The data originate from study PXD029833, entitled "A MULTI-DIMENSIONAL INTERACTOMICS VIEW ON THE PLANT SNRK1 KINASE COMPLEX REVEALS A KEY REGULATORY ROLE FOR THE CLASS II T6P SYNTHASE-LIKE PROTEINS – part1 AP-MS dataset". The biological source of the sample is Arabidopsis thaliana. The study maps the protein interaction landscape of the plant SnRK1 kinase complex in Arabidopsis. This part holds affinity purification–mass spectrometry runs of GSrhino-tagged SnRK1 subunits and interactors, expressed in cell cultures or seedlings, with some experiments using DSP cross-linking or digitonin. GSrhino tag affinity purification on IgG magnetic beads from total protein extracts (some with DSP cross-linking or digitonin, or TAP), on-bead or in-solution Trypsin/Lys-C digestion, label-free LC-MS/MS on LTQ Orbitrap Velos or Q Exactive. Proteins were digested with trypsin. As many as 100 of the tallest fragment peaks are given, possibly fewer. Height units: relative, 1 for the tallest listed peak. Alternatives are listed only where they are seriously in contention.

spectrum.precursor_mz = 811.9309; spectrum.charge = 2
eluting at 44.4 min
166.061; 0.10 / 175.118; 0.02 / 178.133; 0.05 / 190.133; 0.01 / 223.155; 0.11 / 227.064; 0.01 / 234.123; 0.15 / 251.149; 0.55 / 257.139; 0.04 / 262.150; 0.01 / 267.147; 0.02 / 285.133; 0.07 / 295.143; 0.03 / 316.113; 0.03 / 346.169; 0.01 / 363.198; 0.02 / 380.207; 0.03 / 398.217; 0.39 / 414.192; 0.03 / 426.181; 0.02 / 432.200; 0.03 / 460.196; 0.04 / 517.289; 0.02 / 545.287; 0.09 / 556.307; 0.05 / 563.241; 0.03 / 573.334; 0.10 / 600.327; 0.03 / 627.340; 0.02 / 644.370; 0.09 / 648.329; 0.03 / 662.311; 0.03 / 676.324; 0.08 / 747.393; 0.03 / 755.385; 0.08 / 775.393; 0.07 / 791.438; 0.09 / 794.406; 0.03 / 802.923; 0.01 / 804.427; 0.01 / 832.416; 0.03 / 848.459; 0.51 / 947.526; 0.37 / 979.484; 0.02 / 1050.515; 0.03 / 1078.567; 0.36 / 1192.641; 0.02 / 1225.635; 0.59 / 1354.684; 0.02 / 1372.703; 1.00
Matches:
#1 LHFFMVGFAPLTSR | confident, 99%
Mods: none | Calculated monoisotopic mass: 1621.8439 Da | Measured neutral mass: 1621.847 Da | Residues the ladder does not order: P10-L11
Matched peaks: {"y1": 175.118, "a2": 223.155, "b2": 251.149, "int. HF-CO": 257.139, "y2": 262.150, "int. FF-CO": 267.147, "int. HF": 285.133, "int. FF": 295.143, "y3-NH3": 346.169, "y3": 363.198, "b3-H2O": 380.207, "b3": 398.217, "int. FFM": 426.181, "int. HFF": 432.200, "a4": 517.289, "b4": 545.287, "y5-NH3": 556.307, "int. HFFM": 563.241, "y5": 573.334, "y6-NH3": 627.340, "y6": 644.370, "a5": 648.329, "b5": 676.324, "y13 2+": 755.385, "b6": 775.393, "y7": 791.438, "precursor-H2O 2+": 802.923, "b7": 832.416, "y8": 848.459, "y9": 947.526, "b8": 979.484, "b9": 1050.515, "y10": 1078.567, "y11": 1225.635, "y12-H2O": 1354.684, "y12": 1372.703}